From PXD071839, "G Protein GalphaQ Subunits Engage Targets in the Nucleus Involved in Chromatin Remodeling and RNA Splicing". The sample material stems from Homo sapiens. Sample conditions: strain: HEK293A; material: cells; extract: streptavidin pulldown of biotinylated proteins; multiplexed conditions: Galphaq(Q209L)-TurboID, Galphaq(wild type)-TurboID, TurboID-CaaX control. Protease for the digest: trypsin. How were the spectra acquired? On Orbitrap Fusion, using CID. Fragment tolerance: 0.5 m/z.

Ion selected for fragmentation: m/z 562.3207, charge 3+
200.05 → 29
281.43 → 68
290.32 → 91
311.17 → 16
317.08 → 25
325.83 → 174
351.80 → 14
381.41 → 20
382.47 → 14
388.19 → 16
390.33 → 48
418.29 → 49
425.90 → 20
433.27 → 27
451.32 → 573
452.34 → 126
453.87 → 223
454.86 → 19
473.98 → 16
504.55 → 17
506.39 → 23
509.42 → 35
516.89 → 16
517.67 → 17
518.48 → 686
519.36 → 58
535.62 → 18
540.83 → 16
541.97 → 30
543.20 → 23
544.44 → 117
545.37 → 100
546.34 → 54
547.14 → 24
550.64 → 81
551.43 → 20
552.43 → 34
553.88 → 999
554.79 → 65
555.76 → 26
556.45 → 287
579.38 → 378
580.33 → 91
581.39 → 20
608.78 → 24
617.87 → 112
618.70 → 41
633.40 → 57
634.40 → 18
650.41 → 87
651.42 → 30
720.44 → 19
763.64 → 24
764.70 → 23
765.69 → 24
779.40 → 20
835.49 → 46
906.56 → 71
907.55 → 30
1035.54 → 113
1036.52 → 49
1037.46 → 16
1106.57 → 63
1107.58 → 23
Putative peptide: [TMTpro]-QLSSDAEAQK[TMTpro]
Assignment confidence: 0.99
PTMs: a TMTpro tag on the N-terminus and a TMTpro tag on K10; Calculated monoisotopic mass: 1683.9289 Da; Mass error: +6.8 ppm; Share of listed intensity explained: 78%; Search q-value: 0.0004; Measured neutral mass: 1683.940 Da
Ions assigned: 290.32: y(2)++; 325.83: y(3)++; 390.33: y(4)++; 418.29: b(5)++; 451.32: y(1); 452.34: y(1) iso1; 453.87: b(6)++; 509.42: b(7)-H2O++; 518.48: b(7)++; 553.88: b(8)++; 556.45: p-H2O+++; 579.38: y(2); 580.33: y(2) iso1; 608.78: b(9)-H2O++; 617.87: b(9)++ or y(9)-H2O++; 650.41: y(3); 651.42: y(3) iso1; 720.44: b(4); 779.40: y(4); 835.49: b(5); 906.56: b(6); 907.55: b(6) iso1; 1035.54: b(7); 1036.52: b(7) iso1; 1106.57: b(8); 1107.58: b(8) iso1